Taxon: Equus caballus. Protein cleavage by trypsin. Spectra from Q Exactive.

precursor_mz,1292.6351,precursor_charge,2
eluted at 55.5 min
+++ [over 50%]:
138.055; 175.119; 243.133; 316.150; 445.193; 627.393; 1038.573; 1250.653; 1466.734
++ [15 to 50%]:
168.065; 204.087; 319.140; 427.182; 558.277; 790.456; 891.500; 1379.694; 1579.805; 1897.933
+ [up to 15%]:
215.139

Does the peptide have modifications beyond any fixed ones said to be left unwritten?
No modification to report.

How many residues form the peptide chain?
22 residues in total.

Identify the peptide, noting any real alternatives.
SDIEIENGFISEPDFTYPLNKR (prob. 0.99)

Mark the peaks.
175.119 -> y1; 215.139 -> internal IE-28; 243.133 -> internal IE; 316.150 -> b3; 319.140 -> internal NGF; 427.182 -> b4-18; 445.193 -> b4; 558.277 -> b5; 627.393 -> y5; 790.456 -> y6; 891.500 -> y7; 1038.573 -> y8; 1250.653 -> y10; 1379.694 -> y11; 1466.734 -> y12; 1579.805 -> y13; 1897.933 -> y16

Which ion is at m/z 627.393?
What appears at m/z 627.393 is y5, namely the last 5 residues (PLNKR), charge 1+.